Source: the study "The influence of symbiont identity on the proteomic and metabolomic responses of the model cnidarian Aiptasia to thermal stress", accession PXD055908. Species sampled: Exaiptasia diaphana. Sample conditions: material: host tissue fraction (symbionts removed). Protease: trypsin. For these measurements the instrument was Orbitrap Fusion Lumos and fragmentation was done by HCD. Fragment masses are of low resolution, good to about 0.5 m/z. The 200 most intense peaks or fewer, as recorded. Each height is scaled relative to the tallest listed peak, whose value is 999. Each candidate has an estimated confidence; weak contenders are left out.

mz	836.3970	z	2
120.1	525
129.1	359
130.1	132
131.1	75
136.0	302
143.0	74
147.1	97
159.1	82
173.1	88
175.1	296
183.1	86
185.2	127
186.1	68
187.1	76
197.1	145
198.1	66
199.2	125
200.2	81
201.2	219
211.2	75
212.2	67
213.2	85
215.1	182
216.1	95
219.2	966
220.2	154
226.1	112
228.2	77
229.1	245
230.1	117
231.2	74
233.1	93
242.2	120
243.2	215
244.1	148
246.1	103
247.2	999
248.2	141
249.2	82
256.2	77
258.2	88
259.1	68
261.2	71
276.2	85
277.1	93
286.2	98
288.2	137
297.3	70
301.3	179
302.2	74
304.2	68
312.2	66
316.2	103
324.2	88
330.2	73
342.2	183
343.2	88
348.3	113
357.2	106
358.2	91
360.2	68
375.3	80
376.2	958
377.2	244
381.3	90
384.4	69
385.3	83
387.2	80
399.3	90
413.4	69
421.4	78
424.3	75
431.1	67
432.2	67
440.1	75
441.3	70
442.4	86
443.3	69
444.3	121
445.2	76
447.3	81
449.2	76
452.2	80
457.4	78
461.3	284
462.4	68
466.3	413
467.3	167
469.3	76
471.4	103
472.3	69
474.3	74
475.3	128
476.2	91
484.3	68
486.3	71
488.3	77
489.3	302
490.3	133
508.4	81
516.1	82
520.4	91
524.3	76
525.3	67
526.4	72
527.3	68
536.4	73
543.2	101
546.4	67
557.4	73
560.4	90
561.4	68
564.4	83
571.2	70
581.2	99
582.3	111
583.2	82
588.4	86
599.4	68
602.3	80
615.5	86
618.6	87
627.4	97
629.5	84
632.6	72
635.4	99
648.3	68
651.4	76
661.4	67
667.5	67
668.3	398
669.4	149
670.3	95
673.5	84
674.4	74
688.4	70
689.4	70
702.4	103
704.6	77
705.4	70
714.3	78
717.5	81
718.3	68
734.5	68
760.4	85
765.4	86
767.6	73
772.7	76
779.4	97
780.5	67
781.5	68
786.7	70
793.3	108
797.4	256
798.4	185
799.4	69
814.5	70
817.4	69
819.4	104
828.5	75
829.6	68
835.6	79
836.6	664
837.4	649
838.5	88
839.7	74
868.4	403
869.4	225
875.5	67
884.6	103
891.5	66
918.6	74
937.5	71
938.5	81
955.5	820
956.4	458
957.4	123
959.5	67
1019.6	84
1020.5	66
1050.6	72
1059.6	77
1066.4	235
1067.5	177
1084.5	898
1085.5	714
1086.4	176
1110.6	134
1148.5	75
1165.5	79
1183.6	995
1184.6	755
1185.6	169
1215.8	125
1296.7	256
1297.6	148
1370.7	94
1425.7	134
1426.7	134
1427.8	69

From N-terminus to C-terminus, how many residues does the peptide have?
Residue count: 14.

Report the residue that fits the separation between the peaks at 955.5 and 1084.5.
The spacing comes out at 129.0. That corresponds to glutamate (E), residue mass 129.0.

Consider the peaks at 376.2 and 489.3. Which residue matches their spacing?
For a gap of 113.1, the match is leucine or isoleucine (L/I), with residue mass 113.1.

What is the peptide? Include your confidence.
FVEIVESAESDYQR
Assignment confidence: 0.99

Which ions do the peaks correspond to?
b2 (247.2) | y10 (1183.6) | a2 (219.2) | b3 (376.2) | y9 (1084.5) | y8 (955.5) | y10 iso1 (1184.6) | y9 iso1 (1085.5) | y8 iso1 (956.4) | y3 (466.3) | y7 (868.4) | y5 (668.3) | b4 (489.3) | Y immonium (136.0) | y1 (175.1) | a4 (461.3) | y11 (1296.7) | y6 (797.4) | b2-H2O (229.1) | b3 iso1 (377.2) | y7 iso1 (869.4) | y3 iso1 (467.3) | y5 iso1 (669.4) | y11 iso1 (1297.6) | y12 (1425.7) | y12 iso1 (1426.7) | b4 iso1 (490.3) | a3 (348.3) | b4-H2O (471.4) | y4 (581.2) | y2-NH3 (286.2) | y6-H2O (779.4) | a5 (560.4) | b5 (588.4) | y8-NH3 (938.5) | b6 (717.5) | y10-H2O (1165.5) | y3-NH3 (449.2) | y5-NH3 (651.4) | a6 (689.4) | b8 (875.5)